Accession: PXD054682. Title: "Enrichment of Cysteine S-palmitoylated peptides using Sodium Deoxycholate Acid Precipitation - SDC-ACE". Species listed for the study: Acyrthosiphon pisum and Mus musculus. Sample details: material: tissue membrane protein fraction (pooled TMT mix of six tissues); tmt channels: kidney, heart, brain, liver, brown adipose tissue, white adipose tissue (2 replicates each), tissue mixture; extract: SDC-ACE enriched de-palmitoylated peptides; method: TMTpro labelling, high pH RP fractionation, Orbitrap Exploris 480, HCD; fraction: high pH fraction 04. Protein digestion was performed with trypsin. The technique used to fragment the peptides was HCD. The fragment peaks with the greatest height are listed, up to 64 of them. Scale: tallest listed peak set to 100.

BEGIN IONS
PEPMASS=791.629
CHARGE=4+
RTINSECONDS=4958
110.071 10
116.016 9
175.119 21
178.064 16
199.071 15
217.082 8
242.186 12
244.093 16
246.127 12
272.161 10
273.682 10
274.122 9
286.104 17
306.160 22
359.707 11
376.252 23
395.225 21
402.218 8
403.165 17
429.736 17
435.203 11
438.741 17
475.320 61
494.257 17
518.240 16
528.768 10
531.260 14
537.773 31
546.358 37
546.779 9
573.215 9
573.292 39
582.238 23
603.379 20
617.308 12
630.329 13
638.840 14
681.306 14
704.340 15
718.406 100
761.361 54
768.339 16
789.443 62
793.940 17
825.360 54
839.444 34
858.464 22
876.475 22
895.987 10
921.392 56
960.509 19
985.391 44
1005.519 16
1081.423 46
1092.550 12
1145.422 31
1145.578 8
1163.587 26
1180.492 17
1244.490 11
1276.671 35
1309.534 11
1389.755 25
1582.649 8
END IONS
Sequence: AVAGDASESALLK(tmtpro)C(cam)IEVC(cam)C(cam)GSVM(ox)EMR
Match confidence: fairly confident
Other contenders: none found
Intensity explained: 42%
Protein match: Sodium/potassium-transporting ATPase subunit alpha-1 (Atp1a1, Q8VDN2)
Position in protein: 446-471
Observed mass: 3162.487 Da
Fragment ions: y1 = 175.119, y2 = 306.160, y3 = 435.203, y4 = 582.238, y5 = 681.306, y6 = 768.339, y7 = 825.360, y8 = 985.391, y9 = 1145.422, y9++ = 573.215, y10 = 1244.490, b14++ = 839.444, b15++ = 895.987, b16++ = 960.509, y4-CH4SO = 518.240, y5-CH4SO = 617.308, y6-CH4SO = 704.340, y7-CH4SO = 761.361, y8-CH4SO = 921.392, y9-CH4SO = 1081.423, y10-CH4SO = 1180.492, y11-CH4SO = 1309.534, y13-CH4SO = 1582.649, int AGD = 244.093, int SAL = 272.161, int C(cam)IE = 403.165